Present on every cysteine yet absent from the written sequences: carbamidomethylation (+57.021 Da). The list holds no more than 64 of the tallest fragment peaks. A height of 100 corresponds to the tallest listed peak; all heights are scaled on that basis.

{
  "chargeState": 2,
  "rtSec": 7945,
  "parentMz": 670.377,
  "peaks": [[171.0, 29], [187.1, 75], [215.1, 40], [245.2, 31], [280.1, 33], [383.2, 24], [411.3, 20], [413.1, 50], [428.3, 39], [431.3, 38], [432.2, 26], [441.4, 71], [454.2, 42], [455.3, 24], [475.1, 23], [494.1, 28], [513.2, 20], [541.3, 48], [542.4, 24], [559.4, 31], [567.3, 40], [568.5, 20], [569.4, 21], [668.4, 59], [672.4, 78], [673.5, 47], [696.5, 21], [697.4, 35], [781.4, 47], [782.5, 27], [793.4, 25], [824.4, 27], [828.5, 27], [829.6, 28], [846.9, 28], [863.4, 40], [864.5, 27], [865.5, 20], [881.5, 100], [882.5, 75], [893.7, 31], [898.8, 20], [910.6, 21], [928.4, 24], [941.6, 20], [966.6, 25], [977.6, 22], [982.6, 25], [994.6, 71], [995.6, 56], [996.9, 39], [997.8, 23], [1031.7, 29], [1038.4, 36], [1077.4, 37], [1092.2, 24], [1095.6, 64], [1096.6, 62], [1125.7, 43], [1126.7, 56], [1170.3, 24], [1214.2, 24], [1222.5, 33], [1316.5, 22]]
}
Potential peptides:
#1 DVPSLGVLQEGLL [very high, 99%]
Molecular formula: C60H102N14O20
Intensity explained: 29%
Cleavages seen: 9 of 12
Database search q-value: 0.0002
Protein: Bromodomain adjacent to zinc finger domain protein 2A (BAZ2A, Q9UIF9)
Position in protein: 875-887
Ions assigned:
187.1 → a2
215.1 → b2
245.2 → y2
431.3 → y4
494.1 → b5-H2O
559.4 → y5
569.4 → b6
668.4 → b7
672.4 → y6
781.4 → b8
782.5 → b8 isotope
828.5 → y8
941.6 → y9
1038.4 → b10
1095.6 → b11
1125.7 → y11

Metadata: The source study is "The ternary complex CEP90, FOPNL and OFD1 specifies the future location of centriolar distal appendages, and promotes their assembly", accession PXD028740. The sample under study is from Homo sapiens. Conditions of this sample: strain: HEK293 Flp-In T-REx; material: centrosome-nucleus complexes; extract: streptavidin pull-down (BioID). The peptides result from digestion with trypsin. Instrument and fragmentation method: Orbitrap Fusion, CID. Fragment masses are of low resolution, good to about 0.5 m/z.